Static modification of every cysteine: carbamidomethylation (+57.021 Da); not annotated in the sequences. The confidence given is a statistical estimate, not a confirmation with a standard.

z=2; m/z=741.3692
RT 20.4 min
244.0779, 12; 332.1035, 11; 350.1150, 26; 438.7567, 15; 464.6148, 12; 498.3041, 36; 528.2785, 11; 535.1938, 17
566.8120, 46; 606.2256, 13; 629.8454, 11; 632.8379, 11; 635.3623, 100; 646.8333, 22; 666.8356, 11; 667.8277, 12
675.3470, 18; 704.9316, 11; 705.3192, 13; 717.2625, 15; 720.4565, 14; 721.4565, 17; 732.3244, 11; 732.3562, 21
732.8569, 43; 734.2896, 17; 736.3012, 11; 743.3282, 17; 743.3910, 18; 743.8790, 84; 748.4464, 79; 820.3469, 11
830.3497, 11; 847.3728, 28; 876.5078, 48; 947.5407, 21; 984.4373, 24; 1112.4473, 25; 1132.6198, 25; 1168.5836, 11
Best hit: REIVHIQAGQCGN, uncertain; REIVHLQAGQCGN, uncertain
Mass alone cannot separate the I and L versions.
Neutral mass: 1480.724 Da
Assigned peaks for the first candidate:
m/z 635.3623: b_5
m/z 748.4464: b_6
m/z 876.5078: b_7
m/z 566.8120: b_10^2+
m/z 732.8569: parent-NH3^2+
m/z 498.3041: b_4
m/z 847.3728: y_8
m/z 350.1150: y_3
m/z 1132.6198: b_10
m/z 984.4373: y_9
m/z 646.8333: b_11^2+
m/z 947.5407: b_8
m/z 732.3562: parent-H2O^2+
m/z 675.3470: b_12^2+
m/z 734.2896: y_7
m/z 535.1938: y_5
m/z 438.7567: b_7^2+
m/z 717.2625: y_7-NH3
m/z 720.4565: a_6
m/z 606.2256: y_6
m/z 332.1035: y_3-H2O
m/z 666.8356: b_12-NH3^2+
m/z 830.3497: y_8-NH3

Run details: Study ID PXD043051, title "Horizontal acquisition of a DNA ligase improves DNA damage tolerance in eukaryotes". Organism of origin: Adineta vaga. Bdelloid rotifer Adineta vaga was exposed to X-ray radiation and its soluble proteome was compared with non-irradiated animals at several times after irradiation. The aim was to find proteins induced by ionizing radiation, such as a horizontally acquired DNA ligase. Recorded for this sample: material: whole animal soluble protein extract. Proteins were digested with trypsin. The measurements were made on timsTOF Pro.